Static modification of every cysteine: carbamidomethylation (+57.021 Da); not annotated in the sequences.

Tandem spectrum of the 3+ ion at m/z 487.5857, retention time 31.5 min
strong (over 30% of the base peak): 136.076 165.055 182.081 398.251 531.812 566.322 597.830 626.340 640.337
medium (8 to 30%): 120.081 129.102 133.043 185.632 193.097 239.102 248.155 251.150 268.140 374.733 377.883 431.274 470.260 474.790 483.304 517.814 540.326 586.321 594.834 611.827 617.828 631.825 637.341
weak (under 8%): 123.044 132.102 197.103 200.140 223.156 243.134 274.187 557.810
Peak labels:
y1: 182.08
y2: 239.10
b4: 398.25
b5²⁺: 248.16
b7²⁺: 374.73
b8²⁺: 431.27
b9²⁺: 474.79
b10²⁺: 531.81
b11²⁺: 611.83
b12²⁺: 640.34
b2-NH3: 197.10
b3-NH3: 268.14
b12-NH3²⁺: 631.83
Imm-C(cam): 133.04
Imm-Y: 136.08
Matches:
  GRALPPRLSNCGY (0.99)
Mods: only the fixed ones | Elemental formula: C62H101N21O18S | Theoretical neutral mass: 1459.7354 Da | Precursor mass error: -0.1 ppm | Intensity explained: 52% | Bonds covered: 8 of 12 | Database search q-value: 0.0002 | Protein match: Protein PRRC2B (PRRC2B, Q5JSZ5) | Species: Homo sapiens | Stretches of unproven order: G1-L4, P6-R7

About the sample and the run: The sample was sourced from Homo sapiens. Sample conditions: strain: HEK 293T; extract: chymotrypsin digest. Proteins were cut into peptides with chymotrypsin. The instrument in this experiment was Q Exactive; ions were fragmented by HCD.